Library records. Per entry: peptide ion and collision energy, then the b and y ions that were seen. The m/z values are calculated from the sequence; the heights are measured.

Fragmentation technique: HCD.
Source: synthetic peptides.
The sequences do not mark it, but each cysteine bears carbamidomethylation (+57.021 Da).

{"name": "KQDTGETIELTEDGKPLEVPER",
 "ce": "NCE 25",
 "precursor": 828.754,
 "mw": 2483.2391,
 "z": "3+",
 "peaks": {"175.119": [6, "y1+"], "257.161": [4, "b2+"], "372.188": [6, "b3+"], "401.214": [11, "y3+"], "420.235": [10, "y7++"], "484.282": [5, "y8++"], "500.283": [15, "y4+"], "512.793": [19, "y9++"], "558.283": [3, "b10++"], "570.306": [6, "y10++"], "608.806": [3, "b11++"], "629.325": [3, "y5+"], "634.828": [4, "y11++"], "659.299": [5, "b6+"], "685.352": [7, "y12++"], "730.841": [2, "b13++"], "741.894": [8, "y13++"], "742.409": [7, "y6+"], "760.347": [5, "b7+"], "806.415": [3, "y14++"], "823.399": [100, "b15++"], "839.462": [86, "y7+"], "862.957": [2, "y15++"], "873.431": [12, "b8+"], "913.481": [7, "y16++"], "967.557": [3, "y8+"], "992.989": [8, "b18++"], "1002.474": [12, "b9+"], "1006.513": [8, "y18++"], "1024.579": [5, "y9+"], "1042.523": [7, "b19++"], "1057.037": [11, "y19++"], "1114.550": [30, "y20++"], "1115.558": [31, "b10+"], "1139.605": [3, "y10+"], "1155.571": [5, "b21++"], "1178.579": [29, "y21++"], "1216.606": [5, "b11+"], "1268.648": [3, "y11+"], "1345.648": [3, "b12+"], "1369.696": [3, "y12+"], "1460.675": [13, "b13+"], "1517.697": [7, "b14+"], "1645.792": [2, "b15+"]}}

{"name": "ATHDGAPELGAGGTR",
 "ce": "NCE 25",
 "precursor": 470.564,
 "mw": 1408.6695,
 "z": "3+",
 "peaks": {"175.119": [1, "y1+"], "231.127": [5, "y5++"], "259.638": [3, "y6++"], "316.180": [11, "y7++"], "325.648": [15, "b7++"], "333.188": [7, "y3+"], "390.170": [7, "b8++"], "390.210": [46, "y4+"], "425.178": [2, "b4+"], "429.227": [8, "y9++"], "446.712": [13, "b9++"], "461.247": [27, "y5+"], "475.222": [17, "b10++"], "482.199": [3, "b5+"], "510.741": [4, "b11++"], "518.268": [100, "y6+"], "539.252": [1, "b12++"], "553.237": [31, "b6+"], "631.352": [17, "y7+"], "650.289": [1, "b7+"], "760.395": [3, "y8+"], "779.332": [62, "b8+"], "892.416": [5, "b9+"], "949.437": [6, "b10+"]}}

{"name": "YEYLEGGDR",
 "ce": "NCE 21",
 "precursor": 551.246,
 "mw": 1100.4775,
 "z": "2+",
 "peaks": {"175.119": [2, "y1+"], "293.113": [100, "b2+"], "347.167": [3, "y3+"], "404.189": [32, "y4+"], "405.193": [19, "y7++"], "456.177": [30, "b3+"], "533.231": [44, "y5+"], "569.261": [8, "b4+"], "646.315": [30, "y6+"], "698.303": [6, "b5+"], "809.379": [81, "y7+"], "938.421": [6, "y8+"]}}